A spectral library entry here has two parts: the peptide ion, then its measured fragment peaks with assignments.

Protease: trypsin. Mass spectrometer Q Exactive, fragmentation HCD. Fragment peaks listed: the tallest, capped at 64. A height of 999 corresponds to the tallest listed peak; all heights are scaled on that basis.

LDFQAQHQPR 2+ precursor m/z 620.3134
#1 86.0967 Th, 508 imm(L/I)
#2 101.0710 Th, 188 imm(Q)
#3 110.0710 Th, 178 imm(H)
#4 112.0867 Th, 107 imm(R-NH3)
#5 120.0805 Th, 700 imm(F)
#6 129.1018 Th, 432
#7 130.0858 Th, 155
#8 136.0752 Th, 302
#9 141.1016 Th, 97
#10 143.1173 Th, 107
#11 147.1122 Th, 357
#12 165.1014 Th, 119
#13 169.0959 Th, 127
#14 171.1120 Th, 86
#15 171.1484 Th, 163
#16 173.0918 Th, 91
#17 175.1183 Th, 374 y1
#18 181.0961 Th, 94
#19 185.0913 Th, 88
#20 199.1429 Th, 307
#21 201.1224 Th, 206 a2
#22 204.1330 Th, 121
#23 229.1169 Th, 266 b2
#24 272.1703 Th, 741 y2
#25 276.1326 Th, 284 int. FQ
#26 298.2115 Th, 192
#27 305.1808 Th, 132
#28 376.1855 Th, 106 b3
#29 393.2129 Th, 96
#30 400.2283 Th, 364 y3
#31 424.2116 Th, 190 y7-NH3²⁺
#32 432.7256 Th, 132 y7²⁺
#33 488.7388 Th, 87
#34 489.2422 Th, 107
#35 504.2433 Th, 87 b4
#36 506.2578 Th, 999 y8²⁺
#37 533.2311 Th, 87
#38 533.7320 Th, 336
#39 537.2865 Th, 460 y4
#40 538.2833 Th, 112
#41 555.2541 Th, 99 y9-NH3²⁺
#42 558.2871 Th, 90
#43 558.7841 Th, 95
#44 563.7729 Th, 313 y9²⁺
#45 567.2922 Th, 178
#46 575.2751 Th, 100 b5
#47 602.2707 Th, 274
#48 603.3076 Th, 119
#49 611.3043 Th, 87 prec-H2O²⁺
#50 611.8034 Th, 311 prec-NH3²⁺
#51 665.3448 Th, 333 y5
#52 708.3769 Th, 143
#53 731.3755 Th, 113
#54 736.3802 Th, 755 y6
#55 788.3898 Th, 110
#56 807.4264 Th, 111
#57 840.3935 Th, 104 b7
#58 845.4169 Th, 416
#59 864.4393 Th, 208 y7
#60 898.3731 Th, 141
#61 944.4870 Th, 199
#62 968.4501 Th, 153 b8
#63 969.4351 Th, 100
#64 1011.4977 Th, 108 y8
Confidence: firm, 99%

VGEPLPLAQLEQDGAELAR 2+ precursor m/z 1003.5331
#1 157.0964 Th, 43 b2
#2 167.8677 Th, 44
#3 167.9792 Th, 28
#4 175.1182 Th, 70 y1
#5 183.1485 Th, 156 int. PL-CO
#6 187.0707 Th, 34 int. GE
#7 211.1432 Th, 169 int. PL
#8 227.1008 Th, 56 int. EP
#9 246.1552 Th, 54 y2
#10 282.1803 Th, 64 int. PLA
#11 284.1232 Th, 95 int. GEP
#12 286.1384 Th, 102 b3
#13 310.2112 Th, 57
#14 315.1286 Th, 29
#15 354.2007 Th, 88
#16 359.2389 Th, 61 y3
#17 369.2118 Th, 38
#18 383.1907 Th, 106 b4
#19 397.2073 Th, 91 int. GEPL
#20 410.2383 Th, 54 int. PLAQ
#21 421.2826 Th, 37
#22 451.2551 Th, 26
#23 468.2808 Th, 154 a5
#24 488.2815 Th, 48 y4
#25 492.3156 Th, 41 int. PLPLA
#26 496.2742 Th, 388 b5
#27 523.3221 Th, 33 int. PLAQL
#28 567.3116 Th, 35
#29 593.3250 Th, 33 b6
#30 616.3385 Th, 198 y6
#31 620.3750 Th, 25 int. PLPLAQ
#32 673.3213 Th, 32
#33 678.4137 Th, 25 a7
#34 706.4099 Th, 90 b7
#35 731.3633 Th, 81 y7
#36 746.8898 Th, 25 y14-H2O²⁺
#37 747.3814 Th, 61 y14-NH3²⁺
#38 755.8929 Th, 812 y14²⁺
#39 777.4468 Th, 98 b8
#40 789.4478 Th, 58
#41 812.4370 Th, 29 y15²⁺
#42 852.4525 Th, 30 y16-NH3²⁺
#43 859.4214 Th, 122 y8
#44 860.9614 Th, 359 y16²⁺
#45 862.4879 Th, 28
#46 895.4490 Th, 25
#47 905.5072 Th, 45 b9
#48 925.4819 Th, 37 y17²⁺
#49 954.4976 Th, 27
#50 960.4669 Th, 27
#51 988.4645 Th, 234 y9
#52 995.0198 Th, 33 prec-NH3²⁺
#53 1018.5931 Th, 38 b10
#54 1051.5840 Th, 32
#55 1052.5862 Th, 36
#56 1101.5485 Th, 234 y10
#57 1212.5820 Th, 50 y11-NH3
#58 1229.6055 Th, 260 y11
#59 1300.6434 Th, 312 y12
#60 1413.7336 Th, 64 y13
#61 1510.7787 Th, 999 y14
#62 1563.8243 Th, 47
#63 1623.8542 Th, 44 y15
#64 1720.9204 Th, 52 y16
Confidence: firm, 99%